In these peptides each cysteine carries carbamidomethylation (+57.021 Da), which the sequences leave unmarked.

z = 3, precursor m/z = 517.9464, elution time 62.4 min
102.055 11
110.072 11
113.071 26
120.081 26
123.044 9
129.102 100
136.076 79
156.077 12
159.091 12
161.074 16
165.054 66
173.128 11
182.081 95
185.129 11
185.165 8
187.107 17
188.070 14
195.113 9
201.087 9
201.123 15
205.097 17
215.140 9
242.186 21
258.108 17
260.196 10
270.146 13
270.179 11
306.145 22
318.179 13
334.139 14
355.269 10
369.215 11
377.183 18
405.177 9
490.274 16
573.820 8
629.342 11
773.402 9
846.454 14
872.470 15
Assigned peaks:
| m/z | ion |
|---|---|
| 182.081 | y1 |
| 242.186 | b2 |
| 355.269 | b3 |
| 773.402 | b7 |
| 872.470 | b8 |
| 629.342 | b11^2 |
| 102.055 | immonium E |
| 136.076 | immonium Y |
Leading candidate: LKLTSDDVKEQIY
Confidence in the match: confident, 98%
PTMs: none
Chemical formula: C69H114N16O24
Precursor mass error: -1.2 ppm
Cleavages seen: 6 of 12
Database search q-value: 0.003
Protein: Small ribosomal subunit protein uS15 (RPS13, P62277)
Species: Homo sapiens
Measured neutral mass: 1550.817 Da
Order taken from the database: L1-K2, T4-D7, K9-Q11

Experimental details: Sample species: Homo sapiens. Conditions of this sample: material: prefrontal cortex, sarkosyl-insoluble filament extract; clinical group: FTLD-TDP type C; extract: sarkosyl-insoluble, chymotrypsin digest; fraction: 2. Enzyme: chymotrypsin. Instrument: Q Exactive Plus; fragmentation: HCD.